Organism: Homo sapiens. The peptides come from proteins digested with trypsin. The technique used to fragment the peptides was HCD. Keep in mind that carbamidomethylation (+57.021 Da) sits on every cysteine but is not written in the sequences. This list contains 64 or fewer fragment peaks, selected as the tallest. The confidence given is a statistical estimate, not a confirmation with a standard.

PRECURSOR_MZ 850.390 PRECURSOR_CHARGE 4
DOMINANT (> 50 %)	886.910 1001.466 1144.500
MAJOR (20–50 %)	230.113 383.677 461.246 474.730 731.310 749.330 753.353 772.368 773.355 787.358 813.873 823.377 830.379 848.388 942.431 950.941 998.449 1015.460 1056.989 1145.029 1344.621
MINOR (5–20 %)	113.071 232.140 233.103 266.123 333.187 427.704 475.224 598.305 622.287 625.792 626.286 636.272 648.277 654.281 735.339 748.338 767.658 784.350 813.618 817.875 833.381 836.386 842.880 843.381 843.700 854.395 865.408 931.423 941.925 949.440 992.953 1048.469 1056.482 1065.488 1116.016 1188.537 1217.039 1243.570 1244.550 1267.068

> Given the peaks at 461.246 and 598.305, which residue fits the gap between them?
The gap equals 137.059 and corresponds to histidine (H), which has a residue mass of 137.059.

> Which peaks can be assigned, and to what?
230.113  int(QT)
232.140  y2
233.103  b2-H2O
266.123  int(HQ)
333.187  y3
461.246  y4
475.224  b9-H2O++
598.305  y5
622.287  y11++
626.286  b13-H2O++
648.277  b6-H2O
749.330  b7-H2O
772.368  y7
787.358  y14++
813.873  b16++
842.880  y16-NH3++
843.381  y16-NH3++ isotope
848.388  b8-H2O
886.910  y17++
941.925  y18-H2O++
942.431  y18-NH3++
949.440  b9-H2O
950.941  y18++
992.953  y19-NH3++
1001.466  y19++
1015.460  y9
1056.482  b31+++
1056.989  y20-NH3++
1065.488  y20++
1116.016  y21++
1144.500  y10
1243.570  y11
1267.068  y25++
1344.621  y12

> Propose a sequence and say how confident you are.
[Acetyl]-AHQTGETVTGSGTQTQAGATQTVEQDSSHQTGR
Confidence: confident, 99%

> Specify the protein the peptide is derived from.
Cornulin (CRNN, Q9UBG3), residues 220 to 252.

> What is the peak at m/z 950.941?
The m/z 950.941 peak is y18++, meaning the last 18 residues (QAGATQTVEQDSSHQTGR), charge 2+.

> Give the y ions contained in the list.
y2, y3, y4, y5, y7, y9, y10, y11, y12, y14, y17, y18, y19, y20, y21 and y25.